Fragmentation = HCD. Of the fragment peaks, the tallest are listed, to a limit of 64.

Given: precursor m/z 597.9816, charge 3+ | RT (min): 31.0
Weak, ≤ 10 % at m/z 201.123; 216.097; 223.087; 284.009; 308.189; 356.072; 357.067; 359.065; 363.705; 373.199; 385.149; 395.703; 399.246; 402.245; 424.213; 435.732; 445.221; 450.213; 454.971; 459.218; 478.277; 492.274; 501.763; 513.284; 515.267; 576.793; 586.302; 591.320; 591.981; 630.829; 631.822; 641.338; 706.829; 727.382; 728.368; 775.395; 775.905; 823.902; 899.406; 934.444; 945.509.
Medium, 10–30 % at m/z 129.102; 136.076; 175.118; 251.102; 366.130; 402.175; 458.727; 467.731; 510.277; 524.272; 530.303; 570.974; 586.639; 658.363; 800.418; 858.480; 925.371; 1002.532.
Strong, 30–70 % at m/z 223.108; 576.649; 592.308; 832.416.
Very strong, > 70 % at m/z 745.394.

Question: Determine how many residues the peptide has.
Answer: 15 amino acid residues.

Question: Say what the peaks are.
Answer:
175.12	y1 +R
402.25	y3 +NI
530.30	y4 +Q
658.36	y5 +Q
745.39	y6 +S
373.20	y6(2+)
858.48	y7 +I
945.51	y8 +S
1002.53	y9 +G
501.76	y9(2+)
775.40	y13(2+)
832.42	y14(2+) +N
399.25	b3 +KNR
395.70	b6(2+) +PFM[Oxidation]
424.21	b7(2+) +G
934.44	b8 +S
467.73	b8(2+)
524.27	b9(2+) +I
631.82	b11(2+) +SQ
513.28	y4-NH3
641.34	y5-NH3
727.38	y6-H2O
728.37	y6-NH3
800.42	y14-CH4SO(2+)
823.90	y14-NH3(2+)
458.73	b8-H2O(2+)
459.22	b8-NH3(2+)
515.27	b9-H2O(2+)
576.65	prec-CH4SO(3+)
591.98	prec-H2O(3+)
592.31	prec-NH3(3+)
201.12	internal-SI
216.10	internal-SQ

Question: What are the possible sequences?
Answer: KNRPFM[Oxidation]GSISQQNIR
ID confidence: almost certain
Competing matches: none close